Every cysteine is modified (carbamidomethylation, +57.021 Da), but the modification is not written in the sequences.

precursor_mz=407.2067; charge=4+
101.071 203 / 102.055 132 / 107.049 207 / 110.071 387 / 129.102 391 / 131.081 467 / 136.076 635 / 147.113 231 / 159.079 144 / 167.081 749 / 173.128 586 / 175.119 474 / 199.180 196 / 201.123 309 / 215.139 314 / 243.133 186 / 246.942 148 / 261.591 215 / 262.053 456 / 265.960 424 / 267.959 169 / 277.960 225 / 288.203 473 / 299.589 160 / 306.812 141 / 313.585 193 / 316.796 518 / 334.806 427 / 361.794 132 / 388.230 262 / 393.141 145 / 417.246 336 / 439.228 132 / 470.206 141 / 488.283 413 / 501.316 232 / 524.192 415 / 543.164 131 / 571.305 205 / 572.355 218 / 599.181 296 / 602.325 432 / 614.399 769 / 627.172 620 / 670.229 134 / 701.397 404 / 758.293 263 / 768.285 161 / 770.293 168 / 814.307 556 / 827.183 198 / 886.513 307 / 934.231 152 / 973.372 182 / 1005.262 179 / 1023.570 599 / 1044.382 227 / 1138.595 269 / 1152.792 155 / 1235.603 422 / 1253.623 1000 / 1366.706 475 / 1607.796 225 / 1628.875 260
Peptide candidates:
1. QMIDDHGKVNAELR (prob. 99%)
Molecular formula: C67H112N22O23S
Explained intensity: 32%
Bonds covered: 11 of 13
Observed mass: 1624.798 Da
Assignments:
101.07 → a1
102.06 → imm(E)
110.07 → imm(H)
175.12 → y1
288.20 → y2
417.25 → y3
470.21 → b4-H2O
488.28 → y4
602.33 → y5
701.40 → y6
886.51 → y8
1023.57 → y9
1138.60 → y10
1235.60 → y11-H2O
1253.62 → y11
1366.71 → y12

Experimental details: enzyme=trypsin. Charge deconvolution was applied to those fragments whose charge was readable.